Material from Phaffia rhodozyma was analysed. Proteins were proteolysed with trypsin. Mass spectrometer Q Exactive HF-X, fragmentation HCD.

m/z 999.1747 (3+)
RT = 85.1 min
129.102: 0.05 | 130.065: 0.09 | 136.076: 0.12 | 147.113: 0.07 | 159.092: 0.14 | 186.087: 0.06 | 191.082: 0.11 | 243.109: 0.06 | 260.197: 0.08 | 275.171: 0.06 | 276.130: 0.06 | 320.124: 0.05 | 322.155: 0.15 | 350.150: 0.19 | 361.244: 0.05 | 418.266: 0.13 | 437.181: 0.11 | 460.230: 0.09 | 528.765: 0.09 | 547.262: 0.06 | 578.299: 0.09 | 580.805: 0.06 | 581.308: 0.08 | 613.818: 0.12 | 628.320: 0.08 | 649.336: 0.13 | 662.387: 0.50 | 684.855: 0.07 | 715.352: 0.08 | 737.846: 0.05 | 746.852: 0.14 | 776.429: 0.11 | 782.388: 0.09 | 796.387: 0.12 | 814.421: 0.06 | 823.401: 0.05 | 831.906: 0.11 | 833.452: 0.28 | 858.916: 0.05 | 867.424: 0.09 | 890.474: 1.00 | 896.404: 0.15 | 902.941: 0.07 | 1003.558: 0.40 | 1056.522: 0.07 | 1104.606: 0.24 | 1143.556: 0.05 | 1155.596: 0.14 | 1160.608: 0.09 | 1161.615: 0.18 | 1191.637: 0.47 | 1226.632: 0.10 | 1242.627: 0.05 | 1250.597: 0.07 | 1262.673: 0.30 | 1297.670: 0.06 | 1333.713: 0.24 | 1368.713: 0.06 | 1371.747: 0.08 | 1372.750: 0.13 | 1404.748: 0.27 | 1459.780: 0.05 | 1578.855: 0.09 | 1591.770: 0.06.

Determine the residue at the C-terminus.
It is lysine (K).

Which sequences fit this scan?
YWSPPHQPASVGQGVAAASTLGGNPFGTLK [99%]

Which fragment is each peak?
129.102 -> y(1)-H2O, 136.076 -> immonium Y, 147.113 -> y(1), 159.092 -> immonium W, 186.087 -> internal-GQ, 243.109 -> internal-GQG, 260.197 -> y(2), 322.155 -> a(2), 350.150 -> b(2), 361.244 -> y(3), 418.266 -> y(4), 437.181 -> b(3), 460.230 -> internal-PPHQ, 628.320 -> internal-PPHQPA, 662.387 -> y(6), 737.846 -> b(14)-H2O 2+, 746.852 -> b(14) 2+, 776.429 -> y(7), 796.387 -> b(15) 2+, 831.906 -> b(16) 2+, 833.452 -> y(8), 858.916 -> b(17)-NH3 2+, 867.424 -> b(17) 2+, 890.474 -> y(9), 896.404 -> b(7), 902.941 -> b(18) 2+, 1003.558 -> y(10), 1104.606 -> y(11), 1191.637 -> y(12), 1250.597 -> b(11), 1262.673 -> y(13), 1333.713 -> y(14), 1404.748 -> y(15), 1591.770 -> b(15)

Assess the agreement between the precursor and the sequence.
Expected m/z 999.1735; deviation +1.2 ppm.

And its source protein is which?
Coatomer subunit zeta (A0A0F7SVV9), residues 26 to 55.

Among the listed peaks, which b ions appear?
b2, b3, b7, b11, b14, b15, b16, b17 and b18.